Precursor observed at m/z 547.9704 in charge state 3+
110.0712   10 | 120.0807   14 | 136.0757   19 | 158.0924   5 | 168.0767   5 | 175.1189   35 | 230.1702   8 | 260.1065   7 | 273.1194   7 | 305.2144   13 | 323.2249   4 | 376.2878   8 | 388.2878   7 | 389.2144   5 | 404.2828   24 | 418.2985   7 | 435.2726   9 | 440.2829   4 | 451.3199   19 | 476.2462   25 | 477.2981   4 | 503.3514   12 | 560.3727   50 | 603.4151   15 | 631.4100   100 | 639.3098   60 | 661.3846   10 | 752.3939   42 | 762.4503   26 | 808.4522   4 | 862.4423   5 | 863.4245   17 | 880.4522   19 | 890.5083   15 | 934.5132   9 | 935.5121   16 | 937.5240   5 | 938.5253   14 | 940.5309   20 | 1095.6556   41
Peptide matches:
1. (+304.21)-VVGAMQLYSVDR: firm
PTMs: a TMTpro tag on the N-terminus; Calculated monoisotopic mass: 1640.8881 Da; Mass error: +0.8 ppm; Explained intensity: 71%; Taxon: Rattus norvegicus; Residues the ladder does not order: V10-D11
Explained peaks: 175.1189 y1, 389.2144 y3, 476.2462 y4, 639.3098 y5, 752.3939 y6, 880.4522 y7, 404.2828 b1, 503.3514 b2, 560.3727 b3, 631.4100 b4, 762.4503 b5, 890.5083 b6, 158.0924 y1-NH3, 273.1194 y2-NH3, 862.4423 y7-H2O, 863.4245 y7-NH3, 376.2878 a1, 603.4151 a4, 260.1065 internal MQ, 136.0757 Y immonium, 305.2144 tag ion

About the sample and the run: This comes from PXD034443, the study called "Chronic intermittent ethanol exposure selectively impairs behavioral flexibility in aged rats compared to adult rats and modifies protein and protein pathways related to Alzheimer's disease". Organism(s): Rattus norvegicus. The sample: material: hippocampus; time: young adult (8 weeks old at start); tmt mix: ethanol gavage and water gavage rats; fraction: 13. The proteins were cleaved with trypsin. Measured on Q Exactive HF.